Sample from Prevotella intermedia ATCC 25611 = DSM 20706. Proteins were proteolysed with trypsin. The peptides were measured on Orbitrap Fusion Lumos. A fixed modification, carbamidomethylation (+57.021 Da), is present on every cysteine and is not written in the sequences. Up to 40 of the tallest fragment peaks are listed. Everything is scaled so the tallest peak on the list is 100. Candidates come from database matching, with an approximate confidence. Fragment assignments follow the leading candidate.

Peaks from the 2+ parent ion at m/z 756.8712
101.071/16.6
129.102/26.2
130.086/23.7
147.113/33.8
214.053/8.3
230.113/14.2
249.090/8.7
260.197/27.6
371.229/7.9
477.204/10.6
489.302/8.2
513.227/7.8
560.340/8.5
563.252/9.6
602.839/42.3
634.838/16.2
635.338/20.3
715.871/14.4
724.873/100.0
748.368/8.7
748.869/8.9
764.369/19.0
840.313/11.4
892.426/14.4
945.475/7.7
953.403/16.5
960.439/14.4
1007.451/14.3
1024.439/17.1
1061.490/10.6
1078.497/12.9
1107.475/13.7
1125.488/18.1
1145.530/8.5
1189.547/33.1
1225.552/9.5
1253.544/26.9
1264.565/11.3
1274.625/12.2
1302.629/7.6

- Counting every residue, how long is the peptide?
  Peptide length = 12 residues.

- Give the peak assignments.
  101.071 (Q immonium), 129.102 (y1-H2O), 130.086 (y1-NH3), 147.113 (y1), 260.197 (y2), 371.229 (y3-NH3), 477.204 (b7++), 489.302 (y4), 560.340 (y5), 563.252 (b9++), 602.839 (y10-CH4SO++), 634.838 (y10++), 635.338 (y10++ 13C), 724.873 (precursor-CH4SO++), 840.313 (b6), 953.403 (b7), 960.439 (b8-CH4SO), 1024.439 (b8), 1061.490 (b9-CH4SO), 1107.475 (b9-H2O), 1125.488 (b9), 1189.547 (b10-CH4SO), 1225.552 (a10), 1253.544 (b10), 1302.629 (b11-CH4SO)

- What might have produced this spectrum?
  EDM(+15.99)REYLATQIK
Confidence: confident
Probably co-isolated: TM(+15.99)WADGAPGYQSGR (2+, m/z 756.83): 249.090 (b2), 764.369 (y7), 892.426 (y9), 1007.451 (y10), 1078.497 (y11), 1264.565 (y12)